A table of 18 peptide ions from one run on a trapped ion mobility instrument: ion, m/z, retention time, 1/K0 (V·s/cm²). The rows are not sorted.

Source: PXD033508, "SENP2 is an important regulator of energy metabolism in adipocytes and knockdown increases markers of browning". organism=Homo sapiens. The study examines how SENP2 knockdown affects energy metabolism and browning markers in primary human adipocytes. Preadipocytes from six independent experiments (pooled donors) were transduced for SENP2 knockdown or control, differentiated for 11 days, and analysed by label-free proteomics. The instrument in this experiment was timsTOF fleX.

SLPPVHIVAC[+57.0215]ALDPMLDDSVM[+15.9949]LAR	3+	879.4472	75.6	0.940
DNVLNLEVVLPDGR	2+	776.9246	59.6	0.986
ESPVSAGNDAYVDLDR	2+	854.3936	29.0	1.046
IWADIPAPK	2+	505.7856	33.6	0.857
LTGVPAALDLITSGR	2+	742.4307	65.3	0.967
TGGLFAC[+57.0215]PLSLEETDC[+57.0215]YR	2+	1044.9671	56.7	1.148
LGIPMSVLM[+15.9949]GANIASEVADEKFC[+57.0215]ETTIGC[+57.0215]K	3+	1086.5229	77.4	1.165
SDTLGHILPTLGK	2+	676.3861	39.6	0.957
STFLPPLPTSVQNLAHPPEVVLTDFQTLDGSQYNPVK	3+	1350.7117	79.1	1.196
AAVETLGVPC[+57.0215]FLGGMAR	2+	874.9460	62.7	1.068
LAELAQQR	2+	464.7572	6.5	0.790
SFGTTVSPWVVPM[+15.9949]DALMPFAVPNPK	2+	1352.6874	79.7	1.339
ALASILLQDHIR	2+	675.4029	43.8	0.976
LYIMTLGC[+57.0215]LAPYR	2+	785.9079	66.1	1.015
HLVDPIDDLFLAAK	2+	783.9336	66.2	1.043
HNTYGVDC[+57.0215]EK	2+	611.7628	5.1	0.877
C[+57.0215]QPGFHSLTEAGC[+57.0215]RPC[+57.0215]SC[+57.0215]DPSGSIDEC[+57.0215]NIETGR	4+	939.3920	27.4	0.881
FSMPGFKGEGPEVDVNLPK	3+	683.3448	48.8	0.876